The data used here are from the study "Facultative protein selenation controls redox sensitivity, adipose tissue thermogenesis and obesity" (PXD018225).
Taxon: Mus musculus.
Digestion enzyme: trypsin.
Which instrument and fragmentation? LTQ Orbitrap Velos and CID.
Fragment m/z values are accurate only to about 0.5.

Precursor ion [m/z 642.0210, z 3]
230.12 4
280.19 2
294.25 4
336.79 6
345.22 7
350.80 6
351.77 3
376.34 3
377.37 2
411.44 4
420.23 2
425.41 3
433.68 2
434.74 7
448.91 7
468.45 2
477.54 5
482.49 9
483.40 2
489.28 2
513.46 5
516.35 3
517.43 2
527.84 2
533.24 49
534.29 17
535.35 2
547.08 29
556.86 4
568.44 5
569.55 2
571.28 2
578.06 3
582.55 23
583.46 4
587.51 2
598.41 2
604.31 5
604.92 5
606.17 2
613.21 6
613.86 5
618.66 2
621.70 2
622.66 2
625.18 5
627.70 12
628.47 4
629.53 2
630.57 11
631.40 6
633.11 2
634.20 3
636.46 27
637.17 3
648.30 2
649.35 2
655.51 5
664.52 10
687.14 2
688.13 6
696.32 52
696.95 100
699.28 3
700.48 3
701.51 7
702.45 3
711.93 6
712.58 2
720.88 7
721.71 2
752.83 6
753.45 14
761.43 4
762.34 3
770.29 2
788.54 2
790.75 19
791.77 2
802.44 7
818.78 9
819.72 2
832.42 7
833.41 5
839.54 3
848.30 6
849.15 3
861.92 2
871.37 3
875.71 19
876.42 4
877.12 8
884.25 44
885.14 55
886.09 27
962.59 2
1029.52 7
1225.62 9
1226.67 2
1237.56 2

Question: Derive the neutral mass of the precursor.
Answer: Take the m/z, subtract 1.00728, multiply what remains by 3, and you get 1923.041 Da.

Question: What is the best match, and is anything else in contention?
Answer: {"[+229.1629]-DK[+229.1629]FNEALDIMNR": "99%"}

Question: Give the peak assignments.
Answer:
* 345.22 = b(1)
* 420.23 = y(3)
* 482.49 = b(4)^2
* 533.24 = y(4)
* 534.29 = y(4) isotope
* 547.08 = b(5)^2
* 582.55 = b(6)^2
* 648.30 = y(5)
* 696.32 = b(8)^2
* 761.43 = y(6)
* 762.34 = y(6) isotope
* 790.75 = y(11)^2
* 818.78 = b(10)^2
* 875.71 = b(11)^2

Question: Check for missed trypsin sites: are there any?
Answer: 1 in total, after K2.

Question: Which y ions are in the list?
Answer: y3, y4, y5, y6 and y11.

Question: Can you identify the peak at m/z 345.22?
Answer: The ion at m/z 345.22 is b(1), corresponding to the first residue (D), charge 1+.